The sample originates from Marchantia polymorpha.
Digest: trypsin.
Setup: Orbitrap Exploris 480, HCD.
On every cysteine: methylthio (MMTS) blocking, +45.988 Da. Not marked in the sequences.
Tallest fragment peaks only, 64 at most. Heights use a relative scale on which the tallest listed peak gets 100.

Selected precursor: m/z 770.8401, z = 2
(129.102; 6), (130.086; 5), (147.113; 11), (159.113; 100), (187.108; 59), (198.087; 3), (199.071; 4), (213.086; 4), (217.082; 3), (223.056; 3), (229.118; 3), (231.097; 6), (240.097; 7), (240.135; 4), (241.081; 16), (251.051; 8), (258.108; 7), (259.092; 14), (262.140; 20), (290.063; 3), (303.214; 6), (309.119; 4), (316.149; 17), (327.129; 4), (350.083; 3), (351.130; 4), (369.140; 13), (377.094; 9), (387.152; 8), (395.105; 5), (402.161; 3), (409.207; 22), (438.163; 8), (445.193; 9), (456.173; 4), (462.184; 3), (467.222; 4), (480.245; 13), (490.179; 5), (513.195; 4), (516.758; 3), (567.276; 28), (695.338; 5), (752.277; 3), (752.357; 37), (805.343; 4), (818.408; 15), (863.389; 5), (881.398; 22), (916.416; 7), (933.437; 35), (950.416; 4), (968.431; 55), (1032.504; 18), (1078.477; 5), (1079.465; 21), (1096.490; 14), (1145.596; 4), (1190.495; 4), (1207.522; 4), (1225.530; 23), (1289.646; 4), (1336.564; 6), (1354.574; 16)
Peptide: SVEEQSEGQSAFDK
Est. probability: 99%
Modifications: none; Monoisotopic mass: 1539.6689 Da; Matched intensity: 76%; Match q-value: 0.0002; Precursor neutral mass: 1539.666 Da; Peptide ends: one end was not made by the enzyme; Order taken from the database: S1-V2
Annotation:
- 147.113: y1+ +K
- 262.140: y2+ +D
- 409.207: y3+ +F
- 480.245: y4+ +A
- 567.276: y5+ +S
- 695.338: y6+ +Q
- 752.357: y7+ +G
- 881.398: y8+ +E
- 968.431: y9+ +S
- 1096.490: y10+ +Q
- 1225.530: y11+ +E
- 1354.574: y12+ +E
- 187.108: b2+ +SV
- 316.149: b3+ +E
- 445.193: b4+ +E
- 129.102: y1-H2O+
- 130.086: y1-NH3+
- 863.389: y8-H2O+
- 950.416: y9-H2O+
- 1078.477: y10-H2O+
- 1079.465: y10-NH3+
- 1207.522: y11-H2O+
- 1336.564: y12-H2O+
- 159.113: a2+
- 199.071: int(SE-H2O)
- 217.082: int(SE)
- 229.118: int(VE)
- 231.097: int(EE-CO)
- 240.097: int(EQ-H2O)
- 241.081: int(EE-H2O)
- 258.108: int(EQ)
- 259.092: int(EE)
- 369.140: int(EEQ-H2O)
- 387.152: int(EEQ)
- 402.161: int(QSEG)